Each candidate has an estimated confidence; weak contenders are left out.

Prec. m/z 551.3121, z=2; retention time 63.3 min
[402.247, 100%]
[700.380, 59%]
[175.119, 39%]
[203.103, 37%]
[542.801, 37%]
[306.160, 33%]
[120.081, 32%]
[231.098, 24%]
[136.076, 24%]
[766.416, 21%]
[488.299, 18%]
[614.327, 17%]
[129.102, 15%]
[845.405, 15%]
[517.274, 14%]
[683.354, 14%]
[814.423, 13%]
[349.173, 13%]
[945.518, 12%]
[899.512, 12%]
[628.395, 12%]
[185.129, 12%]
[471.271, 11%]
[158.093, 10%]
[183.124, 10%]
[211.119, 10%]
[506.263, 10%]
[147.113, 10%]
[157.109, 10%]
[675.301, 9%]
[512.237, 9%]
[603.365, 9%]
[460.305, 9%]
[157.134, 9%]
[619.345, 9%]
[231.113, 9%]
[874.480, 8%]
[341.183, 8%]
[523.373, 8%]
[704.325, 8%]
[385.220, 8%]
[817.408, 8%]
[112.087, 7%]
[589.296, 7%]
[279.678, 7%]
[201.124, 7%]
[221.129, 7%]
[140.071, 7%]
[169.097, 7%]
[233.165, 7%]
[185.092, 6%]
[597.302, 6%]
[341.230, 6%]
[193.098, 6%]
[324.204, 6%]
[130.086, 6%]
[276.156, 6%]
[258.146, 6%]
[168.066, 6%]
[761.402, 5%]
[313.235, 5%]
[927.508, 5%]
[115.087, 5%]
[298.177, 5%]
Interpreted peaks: immonium R-NH3 at 112.09, immonium F at 120.08, y1-H2O at 157.11, int AI-CO at 157.13, y1-NH3 at 158.09, y1 at 175.12, int AI at 185.13, b2-NH3 at 211.12, a3 at 313.24, b3-NH3 at 324.20, b3 at 341.23, y4-NH3 at 385.22, y4 at 402.25, a4 at 460.31, b4-NH3 at 471.27, b4 at 488.30, y5 at 517.27, precursor-NH3 2+ at 542.80, y6-NH3 at 597.30, y6 at 614.33, b6-NH3 at 683.35, b6 at 700.38, y7 at 761.40, b8 at 814.42, y8 at 874.48, a9 at 899.51, b9 at 927.51, y9 at 945.52
Hits:
1) RAIFPN(deam)GGLR - near certain, 99%
Modifications: deamidation on N6 | Molecular formula: C49H80N16O13 | Theoretical neutral mass: 1100.6091 Da | Mass error: +0.5 ppm | Bond coverage: 8 of 9 | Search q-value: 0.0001 | Taxon: Fusobacterium nucleatum

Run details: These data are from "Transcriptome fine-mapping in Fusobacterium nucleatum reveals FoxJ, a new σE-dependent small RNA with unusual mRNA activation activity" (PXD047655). Source species: Fusobacterium nucleatum subsp. nucleatum ATCC 23726. Gel band excision with in-gel trypsin digestion, or reduction/alkylation, acetone precipitation, Lys-C/trypsin digestion of total protein; nanoLC-MS/MS on Orbitrap Fusion ETD with EASY-nLC 1000; MaxQuant label-free quantification. Conditions of this sample: strain: ATCC 23726; material: cells; genome: NZ_CP028109.1. Digestion enzyme: trypsin. Fragmentation was carried out by HCD, with Orbitrap Fusion as the instrument.